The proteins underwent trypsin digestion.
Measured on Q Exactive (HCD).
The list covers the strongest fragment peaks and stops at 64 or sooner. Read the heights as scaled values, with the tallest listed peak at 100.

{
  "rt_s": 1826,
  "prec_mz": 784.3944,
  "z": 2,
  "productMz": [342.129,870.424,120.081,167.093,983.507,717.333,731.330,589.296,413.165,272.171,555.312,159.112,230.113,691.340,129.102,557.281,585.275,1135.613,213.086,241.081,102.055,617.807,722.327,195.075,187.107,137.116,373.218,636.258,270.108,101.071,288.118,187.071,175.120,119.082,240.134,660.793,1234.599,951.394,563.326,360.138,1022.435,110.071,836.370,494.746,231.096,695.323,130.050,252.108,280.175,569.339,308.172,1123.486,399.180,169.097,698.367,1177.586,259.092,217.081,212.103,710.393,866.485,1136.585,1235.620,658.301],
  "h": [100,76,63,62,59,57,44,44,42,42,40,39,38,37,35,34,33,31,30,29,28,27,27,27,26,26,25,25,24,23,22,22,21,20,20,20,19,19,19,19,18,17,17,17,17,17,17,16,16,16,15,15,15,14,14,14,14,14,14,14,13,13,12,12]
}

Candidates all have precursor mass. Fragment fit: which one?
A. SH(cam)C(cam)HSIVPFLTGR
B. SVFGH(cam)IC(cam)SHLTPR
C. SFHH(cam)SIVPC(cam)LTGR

(B)
Matched b and y fragment ions: 2 for A, 14 for B and 2 for C.

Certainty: 90%
Peak labels:
175.12 → y1 +R
272.17 → y2 +P
373.22 → y3 +T
710.39 → y6 +SHL
870.42 → y7 +C(cam)
983.51 → y8 +I
1177.59 → y9 +H(cam)
589.30 → y9²⁺
1234.60 → y10 +G
617.81 → y10²⁺
691.34 → y11²⁺ +F
187.11 → b2 +SV
585.28 → b5 +FGH(cam)
698.37 → b6 +I
169.10 → b2-H2O
159.11 → a2
557.28 → a5
399.18 → internal FGH(cam)
110.07 → imm H
120.08 → imm F